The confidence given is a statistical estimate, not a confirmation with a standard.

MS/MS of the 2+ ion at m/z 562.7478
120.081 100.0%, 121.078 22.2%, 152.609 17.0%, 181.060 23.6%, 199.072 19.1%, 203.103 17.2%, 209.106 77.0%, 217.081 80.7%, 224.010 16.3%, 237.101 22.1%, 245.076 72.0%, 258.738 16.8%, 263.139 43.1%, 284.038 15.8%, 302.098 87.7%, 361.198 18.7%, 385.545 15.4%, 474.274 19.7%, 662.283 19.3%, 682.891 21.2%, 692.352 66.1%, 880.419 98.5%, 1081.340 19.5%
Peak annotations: 217.081 -> a2; 245.076 -> b2; 302.098 -> b3; 361.198 -> y2; 692.352 -> y5; 880.419 -> y7
Likeliest peptide: DEGMMSLWR
Conf.: 99%
PTMs: none
Calculated monoisotopic mass: 1123.4791 Da
Matched intensity: 47%
Neutral mass: 1123.481 Da

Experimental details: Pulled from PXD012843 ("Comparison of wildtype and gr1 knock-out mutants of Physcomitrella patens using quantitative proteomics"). The sample under study is from Physcomitrium patens. Sample conditions: material: protonema; treatment: high light; time: 1 h; mixed genotypes: wild type background (plastid roGFP2 sensor line) and gr1 knockout. Enzymatic digestion was performed using trypsin. MS instrument: Q Exactive | fragmentation: HCD.